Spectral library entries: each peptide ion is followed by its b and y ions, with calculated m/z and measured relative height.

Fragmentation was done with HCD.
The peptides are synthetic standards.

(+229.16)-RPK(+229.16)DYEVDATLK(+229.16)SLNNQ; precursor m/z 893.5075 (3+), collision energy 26
147.076,12 [y1] / 261.119,6 [y2] / 375.162,8 [y3] / 386.271,7 [b1] / 478.308,87 [b4++] /
575.278,8 [y5] / 624.361,15 [b6++] / 673.895,11 [b7++] / 731.409,100 [b8++] / 817.451,20 [b10++] /
873.993,12 [b11++] / 932.536,10 [y6] / 1045.620,7 [y7] / 1052.622,15 [b12++] / 1147.126,14 [y16++] /
1152.680,8 [b14++] / 1209.702,7 [b15++] / 1217.705,33 [y9] / 1723.906,13 [y13]

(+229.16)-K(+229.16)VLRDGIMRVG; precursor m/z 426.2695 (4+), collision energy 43
175.108,12 [y2] / 294.218,61 [b1++] / 319.232,12 [b4+++] / 331.209,25 [y3] / 343.752,65 [b2++] /
357.574,20 [b5+++] / 376.582,37 [b6+++] / 400.294,46 [b3++] / 414.276,15 [b7+++] / 457.956,15 [b8+++] /
462.249,100 [y4] / 508.787,7 [y9++] / 535.858,4 [b5++] / 558.321,14 [y10++] / 564.369,12 [b6++] /
575.333,19 [y5] / 587.428,6 [b1] / 620.911,5 [b7++] / 632.355,74 [y6] / 747.382,28 [y7]

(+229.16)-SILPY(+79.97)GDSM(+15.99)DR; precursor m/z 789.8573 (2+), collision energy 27
175.119,42 [y1] / 290.146,7 [y2] / 317.202,23 [b1] / 430.286,68 [b2] / 437.181,1 [y3] /
518.676,2 [y8++] / 524.213,56 [y4] / 543.370,100 [b3] / 696.262,1 [y6] / 883.453,2 [b5] /
940.474,2 [b6] / 1036.344,31 [y8] / 1055.501,24 [b7] / 1149.428,17 [y9] / 1262.512,3 [y10] /
1404.596,5 [b10]

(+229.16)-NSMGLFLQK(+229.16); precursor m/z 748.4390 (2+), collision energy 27
344.213,80 [b1] / 376.276,100 [y1] / 431.245,47 [b2] / 504.334,77 [y2] / 562.286,59 [b3] /
617.418,61 [y3] / 619.307,28 [b4] / 732.391,75 [b5] / 764.487,83 [y4] / 877.571,16 [y5] /
879.460,60 [b6] / 934.592,59 [y6] / 992.544,31 [b7] / 1065.633,24 [y7] / 1120.602,37 [b8] /
1152.665,29 [y8]

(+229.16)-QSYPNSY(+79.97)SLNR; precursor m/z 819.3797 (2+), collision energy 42
175.119,93 [y1] / 289.162,24 [y2] / 358.229,100 [b1] / 402.246,11 [y3] / 445.261,98 [b2] /
489.278,14 [y4] / 608.324,91 [b3] / 732.308,6 [y5] / 819.420,44 [b5] / 906.452,14 [b6] /
1030.435,39 [y8] / 1193.499,7 [y9] / 1236.514,4 [b8] / 1280.531,11 [y10] / 1463.641,4 [b10]

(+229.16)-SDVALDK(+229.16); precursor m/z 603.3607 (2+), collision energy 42
317.202,13 [b1] / 376.276,100 [y1] / 432.229,93 [b2] / 491.303,18 [y2] / 531.298,30 [b3] /
602.335,37 [b4] / 604.387,12 [y3] / 675.424,18 [y4] / 715.419,12 [b5] / 774.492,18 [y5] /
830.446,34 [b6] / 889.519,5 [y6]

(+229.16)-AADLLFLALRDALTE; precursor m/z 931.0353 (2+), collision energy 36
148.060,3 [y1] / 249.108,12 [y2] / 301.207,41 [b1] / 372.244,15 [b2] / 487.271,100 [b3] /
600.355,29 [b4] / 657.411,9 [b10++] / 704.357,9 [y6] / 713.440,47 [b5] / 714.924,35 [b11++] /
750.443,12 [b12++] / 806.985,15 [b13++] / 817.441,9 [y7] / 857.509,15 [b14++] / 860.508,38 [b6] /
888.479,12 [y8] / 973.592,15 [b7] / 1001.563,9 [y9] / 1044.629,15 [b8] / 1148.631,18 [y10] /
1157.713,3 [b9] / 1261.715,12 [y11] / 1374.799,26 [y12] / 1489.826,3 [y13] / 1560.863,6 [y14]

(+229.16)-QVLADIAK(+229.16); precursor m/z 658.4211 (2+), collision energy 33
358.229,93 [b1] / 376.276,56 [y1] / 447.313,40 [y2] / 457.297,84 [b2] / 560.397,83 [y3] /
570.381,60 [b3] / 641.418,33 [b4] / 675.424,39 [y4] / 746.461,54 [y5] / 756.445,100 [b5] /
859.545,71 [y6] / 869.529,37 [b6] / 940.567,21 [b7] / 958.613,69 [y7]